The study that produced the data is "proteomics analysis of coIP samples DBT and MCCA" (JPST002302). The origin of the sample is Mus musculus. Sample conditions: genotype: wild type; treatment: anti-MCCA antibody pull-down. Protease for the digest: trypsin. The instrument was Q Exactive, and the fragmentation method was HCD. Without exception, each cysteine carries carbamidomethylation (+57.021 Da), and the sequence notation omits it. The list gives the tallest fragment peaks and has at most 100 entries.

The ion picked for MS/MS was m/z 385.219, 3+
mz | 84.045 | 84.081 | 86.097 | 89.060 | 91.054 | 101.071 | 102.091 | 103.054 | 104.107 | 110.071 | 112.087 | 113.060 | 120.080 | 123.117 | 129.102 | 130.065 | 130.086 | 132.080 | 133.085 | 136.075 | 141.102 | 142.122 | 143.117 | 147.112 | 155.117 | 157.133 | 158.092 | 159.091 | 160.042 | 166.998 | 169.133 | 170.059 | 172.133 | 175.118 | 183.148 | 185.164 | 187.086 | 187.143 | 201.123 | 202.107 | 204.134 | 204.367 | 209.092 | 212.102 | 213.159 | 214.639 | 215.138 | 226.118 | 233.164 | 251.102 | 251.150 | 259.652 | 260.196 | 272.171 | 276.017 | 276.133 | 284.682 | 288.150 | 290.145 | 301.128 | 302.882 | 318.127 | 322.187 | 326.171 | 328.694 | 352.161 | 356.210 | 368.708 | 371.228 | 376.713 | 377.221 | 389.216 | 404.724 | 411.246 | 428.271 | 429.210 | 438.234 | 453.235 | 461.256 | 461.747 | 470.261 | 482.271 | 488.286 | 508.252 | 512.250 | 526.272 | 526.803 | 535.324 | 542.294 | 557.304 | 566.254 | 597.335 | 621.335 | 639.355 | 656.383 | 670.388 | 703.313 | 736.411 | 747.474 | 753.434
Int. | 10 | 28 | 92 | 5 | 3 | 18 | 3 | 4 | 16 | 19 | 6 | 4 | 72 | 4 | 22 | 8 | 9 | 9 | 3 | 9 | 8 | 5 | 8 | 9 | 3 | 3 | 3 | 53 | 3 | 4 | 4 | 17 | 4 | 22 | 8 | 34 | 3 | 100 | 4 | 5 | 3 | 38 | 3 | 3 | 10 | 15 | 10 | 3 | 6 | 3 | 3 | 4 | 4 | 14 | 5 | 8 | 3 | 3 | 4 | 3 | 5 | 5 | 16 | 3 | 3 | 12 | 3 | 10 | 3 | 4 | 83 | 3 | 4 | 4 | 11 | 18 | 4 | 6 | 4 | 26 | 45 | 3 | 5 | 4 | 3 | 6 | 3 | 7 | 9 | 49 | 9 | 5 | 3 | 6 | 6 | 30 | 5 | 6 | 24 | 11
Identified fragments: 175.118 (y1 +R), 272.171 (y2 +P), 428.271 (y3 +R), 214.639 (y3++), 656.383 (y5 +LD), 328.694 (y5++), 753.434 (y6 +P), 377.221 (y6++), 470.261 (y7++ +W), 526.803 (y8++ +L), 215.138 (b2 +TL), 158.092 (y1-NH3), 411.246 (y3-NH3), 526.272 (y4-NH3), 639.355 (y5-NH3), 736.411 (y6-NH3), 368.708 (y6-NH3++), 461.256 (y7-H2O++), 461.747 (y7-NH3++), 187.143 (a2), 326.171 (internal-PLD), 482.271 (internal-PLDR), 512.250 (internal-WPLD), 86.097 (immonium L/I), 112.087 (immonium R-NH3), 159.091 (immonium W)
Peptide call: TLWPLDRPR
Reliability: very high, 99%
Elemental formula: C53H84N16O13
Calculated monoisotopic mass: 1152.6404 Da
Intensity explained: 44%
Bond coverage: 7 of 8
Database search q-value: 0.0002
Observed mass: 1152.635 Da
Stretches of unproven order: L5-D6